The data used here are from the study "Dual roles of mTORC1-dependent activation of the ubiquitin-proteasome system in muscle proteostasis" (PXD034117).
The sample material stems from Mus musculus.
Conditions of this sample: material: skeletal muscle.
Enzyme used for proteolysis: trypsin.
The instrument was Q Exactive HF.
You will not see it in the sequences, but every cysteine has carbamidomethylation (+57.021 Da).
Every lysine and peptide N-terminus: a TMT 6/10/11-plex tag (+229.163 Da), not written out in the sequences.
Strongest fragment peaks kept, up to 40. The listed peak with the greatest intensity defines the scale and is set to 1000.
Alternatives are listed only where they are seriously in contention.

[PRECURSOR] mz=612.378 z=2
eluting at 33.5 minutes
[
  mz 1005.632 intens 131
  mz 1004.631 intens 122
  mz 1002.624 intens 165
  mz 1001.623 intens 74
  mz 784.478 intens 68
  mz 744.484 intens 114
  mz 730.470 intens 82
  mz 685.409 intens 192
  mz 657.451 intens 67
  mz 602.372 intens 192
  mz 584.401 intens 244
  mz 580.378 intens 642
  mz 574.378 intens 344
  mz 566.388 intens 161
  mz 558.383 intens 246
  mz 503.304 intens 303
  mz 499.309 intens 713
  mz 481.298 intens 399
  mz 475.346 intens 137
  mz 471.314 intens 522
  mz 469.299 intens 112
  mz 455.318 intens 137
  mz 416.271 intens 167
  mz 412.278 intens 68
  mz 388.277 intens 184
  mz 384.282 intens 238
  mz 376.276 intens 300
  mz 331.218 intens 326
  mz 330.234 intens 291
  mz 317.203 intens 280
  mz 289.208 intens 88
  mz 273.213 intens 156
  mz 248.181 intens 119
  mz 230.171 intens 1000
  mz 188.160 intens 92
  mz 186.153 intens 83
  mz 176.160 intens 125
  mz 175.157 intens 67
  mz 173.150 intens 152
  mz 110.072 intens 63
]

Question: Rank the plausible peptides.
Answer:
  SVSVM[Oxidation]VK (prob. 99%)

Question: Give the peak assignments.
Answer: 230.171 intact tag | 289.208 a1 | 317.203 b1 | 376.276 y1 | 388.277 a2 | 416.271 b2 | 475.346 y2 | 503.304 b3 | 558.383 y3-CH4SO | 574.378 a4 | 580.378 precursor-CH4SO^2 | 602.372 b4 | 657.451 y4-CH4SO | 685.409 b5-CH4SO | 744.484 y5-CH4SO | 784.478 b6-CH4SO

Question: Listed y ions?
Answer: y1 and y2.

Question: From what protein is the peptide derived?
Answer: Titin (Ttn, A2ASS6), residues 30919 to 30925.

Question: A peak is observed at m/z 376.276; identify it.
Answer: Ion: y1. m/z: 376.276. Corresponds to the last residue (K), charge 1+.

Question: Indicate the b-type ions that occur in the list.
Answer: b1, b2, b3 and b4.